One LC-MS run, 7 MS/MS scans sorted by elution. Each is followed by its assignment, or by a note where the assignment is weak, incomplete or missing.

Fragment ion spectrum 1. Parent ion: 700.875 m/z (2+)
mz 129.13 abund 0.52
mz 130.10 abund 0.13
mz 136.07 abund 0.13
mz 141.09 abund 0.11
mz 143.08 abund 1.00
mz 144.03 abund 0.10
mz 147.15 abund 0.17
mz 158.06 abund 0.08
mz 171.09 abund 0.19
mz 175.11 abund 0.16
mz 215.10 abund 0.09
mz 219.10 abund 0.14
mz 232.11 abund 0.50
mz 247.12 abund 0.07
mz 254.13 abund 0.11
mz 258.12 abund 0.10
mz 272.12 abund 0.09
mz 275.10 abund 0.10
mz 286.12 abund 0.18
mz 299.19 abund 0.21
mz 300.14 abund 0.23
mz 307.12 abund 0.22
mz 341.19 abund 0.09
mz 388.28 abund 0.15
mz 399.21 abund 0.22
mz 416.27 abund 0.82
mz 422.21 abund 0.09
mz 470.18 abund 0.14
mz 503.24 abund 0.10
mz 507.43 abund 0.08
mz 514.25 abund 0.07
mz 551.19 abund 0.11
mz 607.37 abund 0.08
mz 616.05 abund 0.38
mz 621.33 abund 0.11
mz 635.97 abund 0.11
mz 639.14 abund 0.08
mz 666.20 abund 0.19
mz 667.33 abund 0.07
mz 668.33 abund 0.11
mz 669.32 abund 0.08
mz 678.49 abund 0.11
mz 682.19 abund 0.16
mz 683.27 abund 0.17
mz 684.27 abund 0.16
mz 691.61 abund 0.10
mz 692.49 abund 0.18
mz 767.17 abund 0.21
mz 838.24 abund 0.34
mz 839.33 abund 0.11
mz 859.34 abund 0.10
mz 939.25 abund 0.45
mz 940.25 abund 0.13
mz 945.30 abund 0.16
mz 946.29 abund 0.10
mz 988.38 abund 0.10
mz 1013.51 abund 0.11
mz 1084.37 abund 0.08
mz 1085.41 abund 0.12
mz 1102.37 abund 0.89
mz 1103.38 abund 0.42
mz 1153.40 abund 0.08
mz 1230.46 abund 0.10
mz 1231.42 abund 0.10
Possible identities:
#1 (cam)-IKNENELDLQK	85%
Annotated peaks: y1 = 147.15, y2 = 275.10, y3 = 388.28, y4 = 503.24, y7 = 859.34, y8 = 988.38, y9 = 1102.37, y10++ = 616.05, b1 = 171.09, b2 = 299.19, b8 = 1013.51, b8++ = 507.43, y1-H2O = 129.13, y2-NH3 = 258.12, a1 = 143.08, a4 = 514.25, y9 M+1 = 1103.38

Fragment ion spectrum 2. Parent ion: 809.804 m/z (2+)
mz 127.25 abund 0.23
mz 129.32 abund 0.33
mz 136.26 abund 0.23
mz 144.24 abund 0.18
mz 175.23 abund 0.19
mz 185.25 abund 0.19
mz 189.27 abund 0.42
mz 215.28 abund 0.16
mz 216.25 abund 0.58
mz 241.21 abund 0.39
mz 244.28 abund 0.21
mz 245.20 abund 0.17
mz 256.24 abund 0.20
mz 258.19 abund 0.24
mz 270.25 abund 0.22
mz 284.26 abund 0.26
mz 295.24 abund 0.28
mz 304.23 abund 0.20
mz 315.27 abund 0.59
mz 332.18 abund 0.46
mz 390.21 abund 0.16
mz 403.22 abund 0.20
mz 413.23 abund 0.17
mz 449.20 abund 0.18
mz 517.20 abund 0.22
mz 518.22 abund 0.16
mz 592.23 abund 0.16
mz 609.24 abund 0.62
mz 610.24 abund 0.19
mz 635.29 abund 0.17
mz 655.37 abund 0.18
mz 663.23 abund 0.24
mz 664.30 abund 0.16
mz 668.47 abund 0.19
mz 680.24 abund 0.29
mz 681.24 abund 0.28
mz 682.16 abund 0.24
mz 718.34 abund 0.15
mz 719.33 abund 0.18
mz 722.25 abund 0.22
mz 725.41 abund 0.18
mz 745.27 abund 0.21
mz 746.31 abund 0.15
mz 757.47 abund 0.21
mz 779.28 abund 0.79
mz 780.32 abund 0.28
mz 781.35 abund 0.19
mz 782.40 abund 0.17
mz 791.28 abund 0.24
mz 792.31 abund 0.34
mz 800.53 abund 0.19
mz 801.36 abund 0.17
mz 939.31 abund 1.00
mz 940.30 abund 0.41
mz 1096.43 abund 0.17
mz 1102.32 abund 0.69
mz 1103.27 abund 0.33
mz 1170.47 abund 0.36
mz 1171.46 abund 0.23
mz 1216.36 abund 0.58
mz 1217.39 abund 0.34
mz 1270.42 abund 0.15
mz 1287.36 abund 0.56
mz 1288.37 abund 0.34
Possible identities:
#1 (cam)-NC(cam)ANYC(cam)GIC(cam)NC(cam)R	85%
Annotated peaks: y1 = 175.23, y3 = 449.20, y4 = 609.24, y5 = 722.25, y6 = 779.28, y6++ = 390.21, y7 = 939.31, y8 = 1102.32, y9 = 1216.36, y10 = 1287.36, b2 = 332.18, b3 = 403.22, b4 = 517.20, b5 = 680.24, b9 = 1170.47, y4-NH3 = 592.23, y10-NH3 = 1270.42, b5-NH3 = 663.23, a2 = 304.23, imm Y = 136.26, y4 M+1 = 610.24, y6 M+1 = 780.32, y7 M+1 = 940.30, y8 M+1 = 1103.27, b9 M+1 = 1171.46, y9 M+1 = 1217.39, y10 M+1 = 1288.37

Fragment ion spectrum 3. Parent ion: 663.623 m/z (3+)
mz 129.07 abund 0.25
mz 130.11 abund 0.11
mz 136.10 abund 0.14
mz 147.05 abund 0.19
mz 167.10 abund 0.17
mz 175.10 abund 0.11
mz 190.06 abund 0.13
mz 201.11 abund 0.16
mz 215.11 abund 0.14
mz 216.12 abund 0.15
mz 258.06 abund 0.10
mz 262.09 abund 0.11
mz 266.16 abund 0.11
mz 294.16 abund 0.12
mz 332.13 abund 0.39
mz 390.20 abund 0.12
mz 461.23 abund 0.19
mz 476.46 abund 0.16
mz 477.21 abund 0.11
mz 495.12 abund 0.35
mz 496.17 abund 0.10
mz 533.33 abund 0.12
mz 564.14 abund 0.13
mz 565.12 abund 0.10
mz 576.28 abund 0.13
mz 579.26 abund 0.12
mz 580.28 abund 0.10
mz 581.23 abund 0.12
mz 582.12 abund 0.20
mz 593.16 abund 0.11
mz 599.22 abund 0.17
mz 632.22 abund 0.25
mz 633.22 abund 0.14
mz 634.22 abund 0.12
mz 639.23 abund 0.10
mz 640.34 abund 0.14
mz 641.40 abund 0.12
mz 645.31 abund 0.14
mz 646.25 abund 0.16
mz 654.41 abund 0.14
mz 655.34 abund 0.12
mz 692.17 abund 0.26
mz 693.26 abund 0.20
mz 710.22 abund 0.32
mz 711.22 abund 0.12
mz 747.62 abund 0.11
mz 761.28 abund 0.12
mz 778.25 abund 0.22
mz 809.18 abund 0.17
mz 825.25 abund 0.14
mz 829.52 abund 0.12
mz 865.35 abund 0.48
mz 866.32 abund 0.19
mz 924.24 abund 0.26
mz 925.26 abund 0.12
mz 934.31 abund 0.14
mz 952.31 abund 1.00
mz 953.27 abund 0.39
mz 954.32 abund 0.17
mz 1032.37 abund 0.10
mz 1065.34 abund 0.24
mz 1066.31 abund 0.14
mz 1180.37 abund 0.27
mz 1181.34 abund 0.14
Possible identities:
#1 (cam)-C(cam)NYSQVDISSDSDAKDK	75%
Annotated peaks: y1 = 147.05, y2 = 262.09, y3 = 390.20, y4 = 461.23, y5 = 576.28, y7 = 778.25, y8 = 865.35, y9 = 952.31, y10 = 1065.34, y10++ = 533.33, y11 = 1180.37, y12++ = 640.34, y15++ = 829.52, b3 = 495.12, b4 = 582.12, b5 = 710.22, b6 = 809.18, b7 = 924.24, y1-H2O = 129.07, y6-NH3 = 646.25, y7-NH3 = 761.28, b4-H2O = 564.14, b5-H2O = 692.17, a1 = 190.06, b2 or y6++ = 332.13, imm Y = 136.10, b3 M+1 = 496.17, b5 M+1 = 711.22, y8 M+1 = 866.32, b7 M+1 = 925.26, y9 M+1 = 953.27, y10 M+1 = 1066.31, y11 M+1 = 1181.34

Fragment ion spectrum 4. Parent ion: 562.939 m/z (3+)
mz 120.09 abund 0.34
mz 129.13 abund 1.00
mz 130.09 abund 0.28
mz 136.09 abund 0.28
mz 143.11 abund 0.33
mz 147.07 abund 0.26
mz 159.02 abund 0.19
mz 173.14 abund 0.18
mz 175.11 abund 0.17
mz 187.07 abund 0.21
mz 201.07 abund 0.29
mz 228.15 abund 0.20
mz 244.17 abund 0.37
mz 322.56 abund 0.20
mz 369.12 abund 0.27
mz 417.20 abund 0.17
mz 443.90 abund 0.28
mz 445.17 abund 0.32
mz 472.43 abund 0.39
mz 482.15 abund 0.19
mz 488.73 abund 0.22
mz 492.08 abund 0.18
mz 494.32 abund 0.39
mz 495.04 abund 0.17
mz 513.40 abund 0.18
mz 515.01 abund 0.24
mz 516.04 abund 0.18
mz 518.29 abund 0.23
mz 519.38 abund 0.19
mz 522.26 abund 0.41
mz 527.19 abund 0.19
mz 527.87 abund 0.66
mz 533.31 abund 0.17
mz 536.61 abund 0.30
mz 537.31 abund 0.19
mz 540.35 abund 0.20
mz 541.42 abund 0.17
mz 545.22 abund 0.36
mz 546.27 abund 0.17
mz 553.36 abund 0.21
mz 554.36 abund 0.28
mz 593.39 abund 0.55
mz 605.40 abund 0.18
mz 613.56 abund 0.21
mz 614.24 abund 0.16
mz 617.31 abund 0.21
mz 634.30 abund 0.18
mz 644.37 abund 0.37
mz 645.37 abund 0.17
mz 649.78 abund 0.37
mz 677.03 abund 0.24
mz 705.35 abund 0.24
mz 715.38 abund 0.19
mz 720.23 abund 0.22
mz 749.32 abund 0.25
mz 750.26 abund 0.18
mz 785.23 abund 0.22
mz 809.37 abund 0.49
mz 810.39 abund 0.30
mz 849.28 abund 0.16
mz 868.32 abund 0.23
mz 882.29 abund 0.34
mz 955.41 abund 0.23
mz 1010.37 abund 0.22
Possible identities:
#1 EGAELLEGHDTEAGTR isolated at M+2	90%
Annotated peaks: y1 = 175.11, y5 = 533.31, y6 = 634.30, y7 = 749.32, y8++ = 443.90, y9++ = 472.43, y10++ = 536.61, y11++ = 593.39, y12++ = 649.78, b2 = 187.07, b13++ = 677.03, y6-NH3 = 617.31, b4-H2O = 369.12, b5-H2O = 482.15, a2 = 159.02, b14++ or y13-H2O++ = 705.35

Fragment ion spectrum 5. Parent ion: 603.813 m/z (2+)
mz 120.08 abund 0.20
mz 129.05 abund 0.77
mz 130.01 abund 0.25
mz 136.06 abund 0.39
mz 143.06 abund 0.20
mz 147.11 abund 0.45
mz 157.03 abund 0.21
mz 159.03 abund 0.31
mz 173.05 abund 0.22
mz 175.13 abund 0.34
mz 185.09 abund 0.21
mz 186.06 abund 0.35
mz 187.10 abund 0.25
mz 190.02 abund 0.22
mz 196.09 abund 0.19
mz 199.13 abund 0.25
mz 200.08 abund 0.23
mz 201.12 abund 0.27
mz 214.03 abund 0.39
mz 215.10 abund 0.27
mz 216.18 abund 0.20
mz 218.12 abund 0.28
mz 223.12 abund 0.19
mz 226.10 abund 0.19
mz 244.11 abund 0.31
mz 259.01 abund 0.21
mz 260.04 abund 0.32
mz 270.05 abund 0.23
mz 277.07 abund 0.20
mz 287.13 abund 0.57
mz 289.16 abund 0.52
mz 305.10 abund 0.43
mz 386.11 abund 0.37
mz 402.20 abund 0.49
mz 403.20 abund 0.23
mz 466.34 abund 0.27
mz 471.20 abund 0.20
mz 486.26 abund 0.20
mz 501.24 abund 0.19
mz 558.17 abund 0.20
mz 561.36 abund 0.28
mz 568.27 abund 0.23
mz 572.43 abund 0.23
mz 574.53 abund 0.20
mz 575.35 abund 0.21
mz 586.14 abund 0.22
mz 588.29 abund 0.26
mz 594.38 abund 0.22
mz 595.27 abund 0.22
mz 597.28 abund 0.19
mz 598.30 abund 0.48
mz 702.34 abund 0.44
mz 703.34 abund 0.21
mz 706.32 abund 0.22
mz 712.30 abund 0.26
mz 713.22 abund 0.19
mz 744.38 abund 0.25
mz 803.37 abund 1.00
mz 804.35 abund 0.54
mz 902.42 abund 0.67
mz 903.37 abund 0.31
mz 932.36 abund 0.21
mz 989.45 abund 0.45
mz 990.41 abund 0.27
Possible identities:
#1 (cam)-C(cam)SVTNSVIAAK	75%
Annotated peaks: y1 = 147.11, y3 = 289.16, y4 = 402.20, y5 = 501.24, y6 = 588.29, y7 = 702.34, y8 = 803.37, y9 = 902.42, b2 = 305.10, b6 = 706.32, y1-H2O = 129.05, y2-NH3 = 201.12, b2-H2O = 287.13, b3-H2O = 386.11, a1 = 190.02, a2 = 277.07, y2 or b1 = 218.12, y10 or b9 = 989.45, y7 M+1 = 703.34, y8 M+1 = 804.35, y9 M+1 = 903.37

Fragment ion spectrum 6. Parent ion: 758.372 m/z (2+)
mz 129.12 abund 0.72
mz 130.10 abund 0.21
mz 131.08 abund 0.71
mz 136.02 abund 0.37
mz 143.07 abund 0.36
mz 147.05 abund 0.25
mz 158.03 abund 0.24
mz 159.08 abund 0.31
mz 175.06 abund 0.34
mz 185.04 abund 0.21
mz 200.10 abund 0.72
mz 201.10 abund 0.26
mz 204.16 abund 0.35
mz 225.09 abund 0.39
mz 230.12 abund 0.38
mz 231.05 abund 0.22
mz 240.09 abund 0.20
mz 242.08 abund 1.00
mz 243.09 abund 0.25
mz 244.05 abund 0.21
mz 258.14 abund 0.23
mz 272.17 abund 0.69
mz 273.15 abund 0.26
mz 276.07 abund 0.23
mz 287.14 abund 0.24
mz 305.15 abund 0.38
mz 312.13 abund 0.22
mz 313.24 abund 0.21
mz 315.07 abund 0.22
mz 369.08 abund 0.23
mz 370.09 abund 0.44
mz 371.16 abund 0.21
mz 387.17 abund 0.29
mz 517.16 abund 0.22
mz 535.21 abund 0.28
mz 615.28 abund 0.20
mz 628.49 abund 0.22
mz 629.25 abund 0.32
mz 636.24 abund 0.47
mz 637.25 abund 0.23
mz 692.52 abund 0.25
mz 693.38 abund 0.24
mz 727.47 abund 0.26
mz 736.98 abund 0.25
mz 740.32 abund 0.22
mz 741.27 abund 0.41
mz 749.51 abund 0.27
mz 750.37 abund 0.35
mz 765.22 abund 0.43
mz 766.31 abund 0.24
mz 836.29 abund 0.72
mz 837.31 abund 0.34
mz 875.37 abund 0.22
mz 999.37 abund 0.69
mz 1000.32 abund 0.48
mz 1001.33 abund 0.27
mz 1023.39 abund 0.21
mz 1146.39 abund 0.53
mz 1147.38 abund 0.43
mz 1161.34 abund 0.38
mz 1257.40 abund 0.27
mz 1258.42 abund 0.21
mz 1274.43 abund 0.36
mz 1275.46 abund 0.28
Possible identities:
#1 LQQFYAETTE(cam)TK	40%
Annotated peaks: y1 = 147.05, y4 = 535.21, y5 = 636.24, y6 = 765.22, y7 = 836.29, y8 = 999.37, y9 = 1146.39, y10 = 1274.43, b2 = 242.08, b3 = 370.09, b4 = 517.16, y10-NH3 = 1257.40, b2-NH3 = 225.09, precursor-H2O++ = 749.51, imm Y = 136.02, y5 M+1 = 637.25, y6 M+1 = 766.31, y7 M+1 = 837.31, y8 M+1 = 1000.32, y9 M+1 = 1147.38, y10-NH3 M+1 = 1258.42, y10 M+1 = 1275.46

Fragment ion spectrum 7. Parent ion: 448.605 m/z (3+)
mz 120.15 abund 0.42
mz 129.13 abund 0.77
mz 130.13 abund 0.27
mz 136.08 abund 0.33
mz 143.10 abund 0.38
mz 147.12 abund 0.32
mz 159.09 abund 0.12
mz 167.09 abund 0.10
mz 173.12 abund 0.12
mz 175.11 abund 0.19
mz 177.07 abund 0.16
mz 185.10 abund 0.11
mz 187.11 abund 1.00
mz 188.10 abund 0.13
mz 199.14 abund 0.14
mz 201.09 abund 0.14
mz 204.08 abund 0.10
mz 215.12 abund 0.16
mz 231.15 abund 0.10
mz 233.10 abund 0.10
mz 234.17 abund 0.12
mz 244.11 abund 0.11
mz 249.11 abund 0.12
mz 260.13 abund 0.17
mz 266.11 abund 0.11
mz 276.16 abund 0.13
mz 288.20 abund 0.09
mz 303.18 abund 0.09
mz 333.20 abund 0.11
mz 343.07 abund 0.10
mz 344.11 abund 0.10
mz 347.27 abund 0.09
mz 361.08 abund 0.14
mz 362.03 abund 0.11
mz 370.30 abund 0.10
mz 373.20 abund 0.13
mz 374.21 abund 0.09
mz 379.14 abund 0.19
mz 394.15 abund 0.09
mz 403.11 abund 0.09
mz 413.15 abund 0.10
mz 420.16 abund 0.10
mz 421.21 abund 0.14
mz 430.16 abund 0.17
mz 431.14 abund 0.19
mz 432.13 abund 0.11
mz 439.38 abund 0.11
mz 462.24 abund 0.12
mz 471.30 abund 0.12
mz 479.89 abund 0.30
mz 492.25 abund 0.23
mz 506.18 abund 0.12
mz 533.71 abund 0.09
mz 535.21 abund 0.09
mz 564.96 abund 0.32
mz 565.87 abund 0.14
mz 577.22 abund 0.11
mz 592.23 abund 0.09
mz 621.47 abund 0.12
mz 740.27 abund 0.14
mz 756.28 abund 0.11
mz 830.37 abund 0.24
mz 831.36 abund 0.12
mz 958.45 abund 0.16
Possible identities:
#1 TLGIKDDNILLK isolated at M+1	99%
Annotated peaks: y1 = 147.12, y2 = 260.13, y3 = 373.20, y7 = 830.37, y8 = 958.45, y8++ = 479.89, y10++ = 564.96, y11++ = 621.47, b2 = 215.12, y1-H2O = 129.13, a2 = 187.11, a3 = 244.11, y7 M+1 = 831.36

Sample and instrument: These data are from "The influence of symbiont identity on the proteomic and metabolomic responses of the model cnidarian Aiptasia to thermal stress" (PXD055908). Taxon: Exaiptasia diaphana. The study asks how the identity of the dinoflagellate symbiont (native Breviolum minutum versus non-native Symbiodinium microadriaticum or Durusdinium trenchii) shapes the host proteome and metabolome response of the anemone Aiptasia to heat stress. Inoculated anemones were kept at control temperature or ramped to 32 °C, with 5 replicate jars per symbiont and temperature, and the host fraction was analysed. Recorded for this sample: material: host tissue fraction (symbionts removed). Cleaved with trypsin. MS2 spectra: HCD, acquired on Orbitrap Fusion Lumos. Expect fragment mass errors of up to 0.5 m/z.